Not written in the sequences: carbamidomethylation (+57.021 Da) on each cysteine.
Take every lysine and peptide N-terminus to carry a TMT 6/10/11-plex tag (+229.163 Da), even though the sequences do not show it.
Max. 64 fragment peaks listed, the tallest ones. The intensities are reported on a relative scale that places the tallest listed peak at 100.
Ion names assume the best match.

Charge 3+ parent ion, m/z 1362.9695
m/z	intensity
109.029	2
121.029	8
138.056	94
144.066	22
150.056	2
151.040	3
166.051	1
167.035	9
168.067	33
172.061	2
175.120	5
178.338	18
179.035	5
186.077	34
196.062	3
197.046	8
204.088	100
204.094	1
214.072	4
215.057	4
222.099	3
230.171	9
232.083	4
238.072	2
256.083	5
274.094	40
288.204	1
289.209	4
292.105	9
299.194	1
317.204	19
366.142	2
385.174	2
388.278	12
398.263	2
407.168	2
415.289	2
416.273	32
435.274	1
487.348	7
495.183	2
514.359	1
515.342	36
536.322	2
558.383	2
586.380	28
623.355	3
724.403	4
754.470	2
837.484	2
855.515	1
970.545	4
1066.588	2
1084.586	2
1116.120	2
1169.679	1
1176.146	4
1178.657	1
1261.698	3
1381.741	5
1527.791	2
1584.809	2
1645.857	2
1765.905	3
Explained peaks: none made
Peptide call: unassigned
Observed mass: 4085.887 Da

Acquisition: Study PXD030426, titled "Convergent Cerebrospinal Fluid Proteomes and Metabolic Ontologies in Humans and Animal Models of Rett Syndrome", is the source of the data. The study's record names Homo sapiens and Rattus norvegicus. Protease used: trypsin. The measurements used Orbitrap Fusion Lumos as the mass spectrometer and HCD for fragmentation.